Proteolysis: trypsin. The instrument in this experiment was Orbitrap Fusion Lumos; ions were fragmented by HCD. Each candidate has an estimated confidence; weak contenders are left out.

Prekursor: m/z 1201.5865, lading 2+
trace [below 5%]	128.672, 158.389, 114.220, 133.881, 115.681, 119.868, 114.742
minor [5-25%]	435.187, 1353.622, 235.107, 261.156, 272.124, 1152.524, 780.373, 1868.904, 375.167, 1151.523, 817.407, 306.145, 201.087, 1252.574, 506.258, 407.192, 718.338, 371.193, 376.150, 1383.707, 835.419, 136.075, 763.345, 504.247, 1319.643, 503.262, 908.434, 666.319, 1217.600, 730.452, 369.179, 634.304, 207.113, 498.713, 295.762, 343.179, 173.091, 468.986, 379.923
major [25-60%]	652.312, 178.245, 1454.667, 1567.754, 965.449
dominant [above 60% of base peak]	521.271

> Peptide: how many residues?
Residues: 21.

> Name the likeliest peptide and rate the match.
  YAAEVSTLLTTTWGQQMPYNK, very strong, 99%

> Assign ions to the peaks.
261.156: y2 +NK; 521.271: y4 +PY; 652.312: y5 +M; 780.373: y6 +Q; 908.434: y7 +Q; 965.449: y8 +G; 1151.523: y9 +W; 1252.574: y10 +T; 1353.622: y11 +T; 1454.667: y12 +T; 1567.754: y13 +L; 1868.904: y16 +STL; 235.107: b2 +YA; 306.145: b3 +A; 435.187: b4 +E; 835.419: b8; 407.192: y3-17; 503.262: y4-18; 504.247: y4-17; 763.345: y6-17; 817.407: b8-18; 207.113: a2; 173.091: int AE-28; 201.087: int AE; 272.124: int AAE; 371.193: int AAEV; 375.167: int PYN; 136.075: immonium Y; 1152.524: y9 M+1

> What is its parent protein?
Interpain A (pin0048, A9J7N5), residues 164 to 184; the same sequence is also encoded elsewhere (other genes: 2).